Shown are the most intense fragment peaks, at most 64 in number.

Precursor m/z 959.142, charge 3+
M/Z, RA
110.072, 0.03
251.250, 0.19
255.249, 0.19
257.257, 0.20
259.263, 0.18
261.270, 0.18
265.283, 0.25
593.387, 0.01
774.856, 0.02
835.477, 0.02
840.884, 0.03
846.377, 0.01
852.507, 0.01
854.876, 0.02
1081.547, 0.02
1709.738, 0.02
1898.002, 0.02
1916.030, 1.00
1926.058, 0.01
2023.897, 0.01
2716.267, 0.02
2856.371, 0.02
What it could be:
* (+304.21)-ELLEQSC(+57.02)C(+57.02)HSC(+57.02)PFASTAAAK(+304.21), 0.60
Explained peaks:
mz,ion
110.07,H immonium
835.48,y6-NH3
854.88,b11++
774.86,b10++
2023.90,b14
852.51,y6
593.39,y3

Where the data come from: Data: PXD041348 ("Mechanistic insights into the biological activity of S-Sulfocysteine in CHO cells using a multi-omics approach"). Sampled organism(s): Cricetulus griseus. Sample details: run type: fraction series; strain: CHO-K1 GS; material: cells; extract: tryptic peptides, high pH reversed-phase fraction; fraction: fraction 3. Proteolysis: trypsin. Spectra from timsTOF Pro.